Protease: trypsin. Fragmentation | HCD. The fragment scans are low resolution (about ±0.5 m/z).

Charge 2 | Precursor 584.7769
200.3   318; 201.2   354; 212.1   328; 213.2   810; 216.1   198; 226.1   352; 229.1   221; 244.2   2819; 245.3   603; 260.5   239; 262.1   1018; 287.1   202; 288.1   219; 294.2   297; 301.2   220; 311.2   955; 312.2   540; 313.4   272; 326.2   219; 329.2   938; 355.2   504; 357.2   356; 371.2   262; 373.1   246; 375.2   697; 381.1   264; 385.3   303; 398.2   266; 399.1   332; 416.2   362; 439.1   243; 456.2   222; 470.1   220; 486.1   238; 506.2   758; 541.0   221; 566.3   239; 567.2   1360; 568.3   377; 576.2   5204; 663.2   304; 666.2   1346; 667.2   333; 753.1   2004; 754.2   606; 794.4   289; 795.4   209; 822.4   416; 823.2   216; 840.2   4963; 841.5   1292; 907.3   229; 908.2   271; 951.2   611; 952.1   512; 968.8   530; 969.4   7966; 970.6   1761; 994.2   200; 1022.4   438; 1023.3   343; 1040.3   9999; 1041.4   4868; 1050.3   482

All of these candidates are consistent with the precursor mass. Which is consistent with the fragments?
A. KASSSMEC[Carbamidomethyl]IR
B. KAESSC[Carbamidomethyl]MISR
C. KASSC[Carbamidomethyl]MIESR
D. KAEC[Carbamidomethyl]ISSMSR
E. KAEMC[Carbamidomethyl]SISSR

B - KAESSC[Carbamidomethyl]MISR. Matched b and y ions: 8 for A, 15 for B, 9 for C, 10 for D and 9 for E.

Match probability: 99%
Ions assigned:
244.2 → y(2)-H2O
262.1 → y(2)
301.2 → a(3)
311.2 → b(3)-H2O
329.2 → b(3)
357.2 → y(3)-H2O
375.2 → y(3)
398.2 → b(4)-H2O
399.1 → b(4)-NH3
416.2 → b(4)
486.1 → b(5)-NH3
506.2 → y(4)
663.2 → b(6)
666.2 → y(5)
667.2 → y(5) isotope
753.1 → y(6)
754.2 → y(6) isotope
794.4 → b(7)
822.4 → y(7)-H2O
840.2 → y(7)
907.3 → b(8)
951.2 → y(8)-H2O
969.4 → y(8)
970.6 → y(8) isotope
994.2 → b(9)
1022.4 → y(9)-H2O
1040.3 → y(9)
1041.4 → y(9) isotope